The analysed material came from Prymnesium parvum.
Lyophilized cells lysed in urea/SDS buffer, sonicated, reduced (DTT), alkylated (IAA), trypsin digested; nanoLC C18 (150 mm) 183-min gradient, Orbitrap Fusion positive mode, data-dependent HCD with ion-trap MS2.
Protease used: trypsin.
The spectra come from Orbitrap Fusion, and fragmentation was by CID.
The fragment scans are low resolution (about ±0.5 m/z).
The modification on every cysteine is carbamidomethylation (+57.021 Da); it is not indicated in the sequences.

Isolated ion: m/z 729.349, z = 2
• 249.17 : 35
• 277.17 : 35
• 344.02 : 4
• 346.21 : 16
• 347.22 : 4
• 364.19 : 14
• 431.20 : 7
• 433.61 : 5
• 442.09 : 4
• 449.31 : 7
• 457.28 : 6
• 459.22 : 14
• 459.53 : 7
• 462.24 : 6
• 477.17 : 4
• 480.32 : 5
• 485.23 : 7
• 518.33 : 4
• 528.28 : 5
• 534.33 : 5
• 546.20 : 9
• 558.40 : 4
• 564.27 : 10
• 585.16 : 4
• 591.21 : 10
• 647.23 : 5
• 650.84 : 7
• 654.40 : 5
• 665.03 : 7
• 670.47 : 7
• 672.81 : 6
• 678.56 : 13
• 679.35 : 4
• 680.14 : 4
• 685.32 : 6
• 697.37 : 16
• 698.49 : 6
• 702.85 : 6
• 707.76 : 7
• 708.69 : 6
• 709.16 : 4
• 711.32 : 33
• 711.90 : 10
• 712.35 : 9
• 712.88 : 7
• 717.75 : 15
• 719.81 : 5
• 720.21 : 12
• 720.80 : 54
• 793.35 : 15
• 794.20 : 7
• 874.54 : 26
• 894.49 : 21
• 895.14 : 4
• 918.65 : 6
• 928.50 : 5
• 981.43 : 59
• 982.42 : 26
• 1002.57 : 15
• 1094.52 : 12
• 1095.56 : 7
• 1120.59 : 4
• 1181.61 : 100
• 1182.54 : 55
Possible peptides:
1) YISISTDSESVEK (confident, 99%)
Chemical formula: C62H100N14O26
Matched intensity: 54%
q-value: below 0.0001
Protein: G-protein coupled receptors family 3 profile domain-containing protein (AB1Y20_013424, A0AB34IIP4)
Organism: Prymnesium parvum
Neutral mass: 1456.683 Da
Order not fixed by the main ion series: Y1-I2, D7-S8, S10-K13
Annotated peaks:
  462.24 y4
  591.21 y5
  793.35 y7
  894.49 y8
  981.43 y9
  1094.52 y10
  1181.61 y11
  277.17 b2
  364.19 b3
  477.17 b4
  564.27 b5
  346.21 b3-H2O
  459.22 b4-H2O
  546.20 b5-H2O
  249.17 a2
  449.31 a4
  720.80 prec-H2O(2+)
  794.20 y7 iso1
  982.42 y9 iso1
  1095.56 y10 iso1